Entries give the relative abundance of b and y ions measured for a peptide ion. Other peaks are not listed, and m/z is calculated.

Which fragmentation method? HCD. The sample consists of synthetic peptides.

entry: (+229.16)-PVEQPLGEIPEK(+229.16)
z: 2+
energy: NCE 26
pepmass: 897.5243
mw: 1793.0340
peaks:
  - {mz: 376.276, intensity: 280, annotation: "y1"}
  - {mz: 426.291, intensity: 200, annotation: "b2"}
  - {mz: 505.318, intensity: 10, annotation: "y2"}
  - {mz: 555.334, intensity: 420, annotation: "b3"}
  - {mz: 556.332, intensity: 50, annotation: "y8++"}
  - {mz: 602.371, intensity: 1000, annotation: "y3"}
  - {mz: 683.393, intensity: 720, annotation: "b4"}
  - {mz: 715.455, intensity: 210, annotation: "y4"}
  - {mz: 780.445, intensity: 40, annotation: "b5"}
  - {mz: 893.529, intensity: 120, annotation: "b6"}
  - {mz: 901.519, intensity: 160, annotation: "y6"}
  - {mz: 950.551, intensity: 60, annotation: "b7"}
  - {mz: 1014.603, intensity: 40, annotation: "y7"}
  - {mz: 1079.593, intensity: 320, annotation: "b8"}
  - {mz: 1111.656, intensity: 740, annotation: "y8"}
  - {mz: 1192.677, intensity: 640, annotation: "b9"}
  - {mz: 1239.715, intensity: 220, annotation: "y9"}
  - {mz: 1368.757, intensity: 140, annotation: "y10"}
  - {mz: 1418.773, intensity: 140, annotation: "b11"}
  - {mz: 1467.826, intensity: 30, annotation: "y11"}

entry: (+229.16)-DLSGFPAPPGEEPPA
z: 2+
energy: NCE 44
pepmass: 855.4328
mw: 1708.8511
peaks:
  - {mz: 187.108, intensity: 1000, annotation: "y2"}
  - {mz: 284.160, intensity: 780, annotation: "y3"}
  - {mz: 345.197, intensity: 250, annotation: "b1"}
  - {mz: 458.281, intensity: 120, annotation: "b2"}
  - {mz: 545.313, intensity: 150, annotation: "b3"}
  - {mz: 602.335, intensity: 380, annotation: "b4"}
  - {mz: 749.403, intensity: 400, annotation: "b5"}
  - {mz: 793.373, intensity: 30, annotation: "y8"}
  - {mz: 846.456, intensity: 90, annotation: "b6"}
  - {mz: 917.493, intensity: 100, annotation: "b7"}

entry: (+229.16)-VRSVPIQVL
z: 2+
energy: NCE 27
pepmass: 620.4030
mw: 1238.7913
peaks:
  - {mz: 132.102, intensity: 20, annotation: "y1"}
  - {mz: 231.170, intensity: 120, annotation: "y2"}
  - {mz: 336.224, intensity: 10, annotation: "b4++"}
  - {mz: 359.229, intensity: 30, annotation: "y3"}
  - {mz: 384.750, intensity: 10, annotation: "b5++"}
  - {mz: 441.292, intensity: 50, annotation: "b6++"}
  - {mz: 505.321, intensity: 740, annotation: "b7++"}
  - {mz: 554.856, intensity: 1000, annotation: "b8++"}
  - {mz: 569.366, intensity: 50, annotation: "y5"}
  - {mz: 572.372, intensity: 10, annotation: "b3"}
  - {mz: 671.440, intensity: 60, annotation: "b4"}
  - {mz: 881.577, intensity: 60, annotation: "b6"}
  - {mz: 1009.636, intensity: 100, annotation: "b7"}

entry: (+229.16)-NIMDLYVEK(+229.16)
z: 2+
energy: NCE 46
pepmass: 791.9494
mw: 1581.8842
peaks:
  - {mz: 344.213, intensity: 1000, annotation: "b1"}
  - {mz: 376.276, intensity: 260, annotation: "y1"}
  - {mz: 457.297, intensity: 320, annotation: "b2"}
  - {mz: 505.318, intensity: 160, annotation: "y2"}
  - {mz: 588.338, intensity: 140, annotation: "b3"}
  - {mz: 604.387, intensity: 100, annotation: "y3"}
  - {mz: 703.365, intensity: 970, annotation: "b4"}
  - {mz: 767.450, intensity: 60, annotation: "y4"}
  - {mz: 816.449, intensity: 180, annotation: "b5"}
  - {mz: 880.534, intensity: 40, annotation: "y5"}
  - {mz: 979.512, intensity: 50, annotation: "b6"}
  - {mz: 995.561, intensity: 20, annotation: "y6"}
  - {mz: 1126.602, intensity: 10, annotation: "y7"}

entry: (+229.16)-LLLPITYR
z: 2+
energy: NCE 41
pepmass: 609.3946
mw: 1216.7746
peaks:
  - {mz: 175.119, intensity: 600, annotation: "y1"}
  - {mz: 338.182, intensity: 110, annotation: "y2"}
  - {mz: 343.254, intensity: 640, annotation: "b1"}
  - {mz: 439.230, intensity: 70, annotation: "y3"}
  - {mz: 456.338, intensity: 780, annotation: "b2"}
  - {mz: 552.314, intensity: 20, annotation: "y4"}
  - {mz: 569.422, intensity: 1000, annotation: "b3"}
  - {mz: 649.367, intensity: 280, annotation: "y5"}
  - {mz: 666.475, intensity: 50, annotation: "b4"}
  - {mz: 762.451, intensity: 120, annotation: "y6"}
  - {mz: 779.559, intensity: 100, annotation: "b5"}
  - {mz: 875.535, intensity: 180, annotation: "y7"}
  - {mz: 880.607, intensity: 40, annotation: "b6"}

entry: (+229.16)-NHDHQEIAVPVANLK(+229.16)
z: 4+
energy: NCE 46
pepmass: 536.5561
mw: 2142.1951
peaks:
  - {mz: 298.653, intensity: 10, annotation: "b3++"}
  - {mz: 330.825, intensity: 10, annotation: "b6+++"}
  - {mz: 344.213, intensity: 30, annotation: "b1"}
  - {mz: 367.183, intensity: 180, annotation: "b4++"}
  - {mz: 376.276, intensity: 600, annotation: "y1"}
  - {mz: 431.212, intensity: 490, annotation: "b5++"}
  - {mz: 481.272, intensity: 60, annotation: "b2"}
  - {mz: 489.360, intensity: 170, annotation: "y2"}
  - {mz: 495.733, intensity: 1000, annotation: "b6++"}
  - {mz: 552.275, intensity: 300, annotation: "b7++"}
  - {mz: 587.794, intensity: 290, annotation: "b8++"}
  - {mz: 596.299, intensity: 250, annotation: "b3"}
  - {mz: 603.403, intensity: 120, annotation: "y3"}
  - {mz: 637.328, intensity: 20, annotation: "b9++"}
  - {mz: 674.440, intensity: 100, annotation: "y4"}
  - {mz: 733.358, intensity: 180, annotation: "b4"}
  - {mz: 773.508, intensity: 20, annotation: "y5"}
  - {mz: 861.417, intensity: 20, annotation: "b5"}
  - {mz: 990.459, intensity: 30, annotation: "b6"}
  - {mz: 1174.580, intensity: 20, annotation: "b8"}

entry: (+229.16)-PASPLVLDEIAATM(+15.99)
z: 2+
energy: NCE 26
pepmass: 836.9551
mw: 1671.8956
peaks:
  - {mz: 166.053, intensity: 380, annotation: "y1"}
  - {mz: 267.101, intensity: 1000, annotation: "y2"}
  - {mz: 338.138, intensity: 440, annotation: "y3"}
  - {mz: 398.260, intensity: 80, annotation: "b2"}
  - {mz: 409.175, intensity: 300, annotation: "y4"}
  - {mz: 485.292, intensity: 110, annotation: "b3"}
  - {mz: 522.259, intensity: 70, annotation: "y5"}
  - {mz: 695.429, intensity: 130, annotation: "b5"}
  - {mz: 794.497, intensity: 430, annotation: "b6"}
  - {mz: 907.581, intensity: 200, annotation: "b7"}
  - {mz: 1022.608, intensity: 100, annotation: "b8"}
  - {mz: 1151.651, intensity: 290, annotation: "b9"}
  - {mz: 1264.735, intensity: 380, annotation: "b10"}
  - {mz: 1335.772, intensity: 340, annotation: "b11"}
  - {mz: 1406.809, intensity: 260, annotation: "b12"}
  - {mz: 1507.857, intensity: 30, annotation: "b13"}

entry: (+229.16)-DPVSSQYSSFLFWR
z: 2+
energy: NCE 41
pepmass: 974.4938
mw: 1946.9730
peaks:
  - {mz: 175.119, intensity: 280, annotation: "y1"}
  - {mz: 345.197, intensity: 1000, annotation: "b1"}
  - {mz: 361.198, intensity: 80, annotation: "y2"}
  - {mz: 442.250, intensity: 140, annotation: "b2"}
  - {mz: 508.267, intensity: 60, annotation: "y3"}
  - {mz: 541.318, intensity: 190, annotation: "b3"}
  - {mz: 621.351, intensity: 50, annotation: "y4"}
  - {mz: 628.350, intensity: 100, annotation: "b4"}
  - {mz: 715.382, intensity: 80, annotation: "b5"}
  - {mz: 768.419, intensity: 40, annotation: "y5"}
  - {mz: 843.441, intensity: 170, annotation: "b6"}
  - {mz: 855.451, intensity: 40, annotation: "y6"}
  - {mz: 942.483, intensity: 50, annotation: "y7"}
  - {mz: 1006.504, intensity: 40, annotation: "b7"}
  - {mz: 1093.536, intensity: 30, annotation: "b8"}
  - {mz: 1105.547, intensity: 50, annotation: "y8"}
  - {mz: 1180.568, intensity: 40, annotation: "b9"}
  - {mz: 1233.605, intensity: 20, annotation: "y9"}
  - {mz: 1320.637, intensity: 30, annotation: "y10"}
  - {mz: 1407.669, intensity: 50, annotation: "y11"}
  - {mz: 1506.738, intensity: 10, annotation: "y12"}
  - {mz: 1603.790, intensity: 150, annotation: "y13"}